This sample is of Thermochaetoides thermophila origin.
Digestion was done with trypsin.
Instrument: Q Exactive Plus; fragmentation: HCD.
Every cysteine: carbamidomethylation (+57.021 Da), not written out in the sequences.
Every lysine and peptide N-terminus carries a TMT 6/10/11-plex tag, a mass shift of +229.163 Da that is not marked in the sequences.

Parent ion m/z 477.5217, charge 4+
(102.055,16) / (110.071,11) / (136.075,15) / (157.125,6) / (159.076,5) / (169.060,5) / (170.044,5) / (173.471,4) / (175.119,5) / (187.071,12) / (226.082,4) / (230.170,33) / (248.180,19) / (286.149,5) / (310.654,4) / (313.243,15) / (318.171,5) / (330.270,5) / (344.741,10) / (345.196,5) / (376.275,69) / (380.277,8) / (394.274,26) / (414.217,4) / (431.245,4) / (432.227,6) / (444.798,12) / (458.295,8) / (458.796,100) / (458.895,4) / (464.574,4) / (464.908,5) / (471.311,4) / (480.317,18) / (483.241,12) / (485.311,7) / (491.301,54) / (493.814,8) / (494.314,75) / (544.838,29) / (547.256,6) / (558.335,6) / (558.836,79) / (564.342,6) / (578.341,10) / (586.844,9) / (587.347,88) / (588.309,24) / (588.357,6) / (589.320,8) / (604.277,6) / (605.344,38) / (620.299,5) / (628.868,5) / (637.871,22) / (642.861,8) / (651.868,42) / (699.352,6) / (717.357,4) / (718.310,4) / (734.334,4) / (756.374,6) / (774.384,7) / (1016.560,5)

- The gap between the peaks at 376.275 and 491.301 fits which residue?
  The interval measures 115.026 and matches aspartate (D), residue mass 115.027.

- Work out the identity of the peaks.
  376.275 y1, 491.301 y2, 605.344 y3, 344.741 b2^2, 394.274 b3^2, 458.796 b4^2, 494.314 b5^2, 558.836 b6^2, 587.347 b7^2, 651.868 b8^2, 717.357 y4-NH3, 774.384 y5-NH3, 485.311 b5-H2O^2, 578.341 b7-H2O^2, 642.861 b8-H2O^2, 159.076 EG-CO internal, 169.060 EG-H2O internal, 187.071 EG internal, 102.055 Imm-E, 230.170 intact tag

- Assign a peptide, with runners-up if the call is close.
  TKVEAEGENDK
Match confidence: confident

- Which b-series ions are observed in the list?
  b2, b3, b4, b5, b6, b7 and b8.

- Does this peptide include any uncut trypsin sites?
  Missed after K2; count 1.